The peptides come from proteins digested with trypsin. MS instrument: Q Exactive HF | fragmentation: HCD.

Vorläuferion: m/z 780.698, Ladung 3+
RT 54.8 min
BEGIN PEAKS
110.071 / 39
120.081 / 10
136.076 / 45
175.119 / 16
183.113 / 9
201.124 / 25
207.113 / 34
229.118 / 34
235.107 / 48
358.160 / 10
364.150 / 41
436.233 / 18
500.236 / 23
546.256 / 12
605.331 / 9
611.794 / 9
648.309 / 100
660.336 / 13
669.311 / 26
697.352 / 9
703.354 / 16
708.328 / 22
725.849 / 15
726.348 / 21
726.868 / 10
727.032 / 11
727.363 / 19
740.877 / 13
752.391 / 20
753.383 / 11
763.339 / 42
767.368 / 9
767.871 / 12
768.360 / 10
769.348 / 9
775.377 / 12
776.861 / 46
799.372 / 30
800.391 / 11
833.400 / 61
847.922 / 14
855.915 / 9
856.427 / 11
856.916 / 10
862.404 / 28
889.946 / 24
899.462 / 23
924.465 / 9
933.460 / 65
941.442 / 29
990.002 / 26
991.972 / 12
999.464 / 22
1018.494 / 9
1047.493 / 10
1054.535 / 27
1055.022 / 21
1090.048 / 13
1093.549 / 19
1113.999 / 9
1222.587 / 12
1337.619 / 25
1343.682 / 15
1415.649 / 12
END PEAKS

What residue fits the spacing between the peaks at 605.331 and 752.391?
The separation is 147.060, consistent with phenylalanine (F) at residue mass 147.068.

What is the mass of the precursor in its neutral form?
2339.072 Da. Working: subtract the proton mass 1.00728 from the m/z, then multiply by 3.

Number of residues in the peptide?
A total of 20 residues.

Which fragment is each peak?
175.119 [y1], 605.331 [y5], 752.391 [y6], 899.462 [y7], 1093.549 [y9], 1222.587 [y10], 611.794 [y10++], 1337.619 [y11], 669.311 [y11++], 725.849 [y12++], 799.372 [y13++], 855.915 [y14++], 941.442 [y16++], 991.972 [y17++], 1113.999 [y19++], 229.118 [b2], 358.160 [b3], 1018.494 [y8-H2O], 767.368 [y13-CH4SO++], 1047.493 [y18-H2O++], 201.124 [a2], 364.150 [int FSE], 110.071 [H immonium], 120.081 [F immonium], 726.348 [y12++ iso1], 767.871 [y13-CH4SO++ iso1]

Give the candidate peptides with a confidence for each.
LDETGNLM[Oxidation]IN[Deamidated]EGHFFSETIR
ID confidence: 99%

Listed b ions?
b2 and b3.

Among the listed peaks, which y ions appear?
y1, y5, y6, y7, y9, y10, y11, y12, y13, y14, y16, y17 and y19.

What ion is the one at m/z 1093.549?
The signal at m/z 1093.549 is annotated y9: the last 9 residues (GHFFSETIR), charge 1+.

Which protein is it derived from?
Spectrin alpha chain, non-erythrocytic 1 (F2P81_016416, A0A6A4SL42), residues 180 to 199 (not unique: other genes encoding it, 2).